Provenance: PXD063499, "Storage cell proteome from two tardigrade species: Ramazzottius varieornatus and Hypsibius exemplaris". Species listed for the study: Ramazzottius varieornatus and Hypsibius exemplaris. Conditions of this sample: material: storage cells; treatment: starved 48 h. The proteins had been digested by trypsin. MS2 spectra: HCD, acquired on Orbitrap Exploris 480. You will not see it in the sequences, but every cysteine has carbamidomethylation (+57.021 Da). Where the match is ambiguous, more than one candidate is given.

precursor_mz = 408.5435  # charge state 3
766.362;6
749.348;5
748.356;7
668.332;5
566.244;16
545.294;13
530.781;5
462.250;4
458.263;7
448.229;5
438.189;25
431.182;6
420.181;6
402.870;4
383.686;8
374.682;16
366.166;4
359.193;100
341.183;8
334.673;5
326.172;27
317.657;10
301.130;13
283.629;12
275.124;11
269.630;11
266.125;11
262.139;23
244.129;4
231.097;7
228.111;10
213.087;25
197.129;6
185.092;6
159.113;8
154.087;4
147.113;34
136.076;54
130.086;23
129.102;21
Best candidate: YHHQISVPDK
Estimated probability: 99%
Precursor mass error: -0.7 ppm | Explained intensity: 81% | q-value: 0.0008 | Taxon: Ramazzottius varieornatus | Measured neutral mass: 1222.609 Da | Peptide ends: one end was not made by the enzyme | Stretches of unproven order: none
Fragment matches:
  147.113 y(1)
  262.139 y(2)
  359.193 y(3)
  458.263 y(4)
  545.294 y(5)
  462.250 y(8)++
  530.781 y(9)++
  301.130 b(2)
  438.189 b(3)
  566.244 b(4)
  283.629 b(4)++
  766.362 b(6)
  383.686 b(6)++
  129.102 y(1)-H2O
  130.086 y(1)-NH3
  244.129 y(2)-H2O
  341.183 y(3)-H2O
  420.181 b(3)-H2O
  748.356 b(6)-H2O
  374.682 b(6)-H2O++
  402.870 precursor-NH3+++
  185.092 PD-CO internal
  197.129 VP internal
  213.087 PD internal
  266.125 HQ internal
  275.124 HH internal
  136.076 imm. Y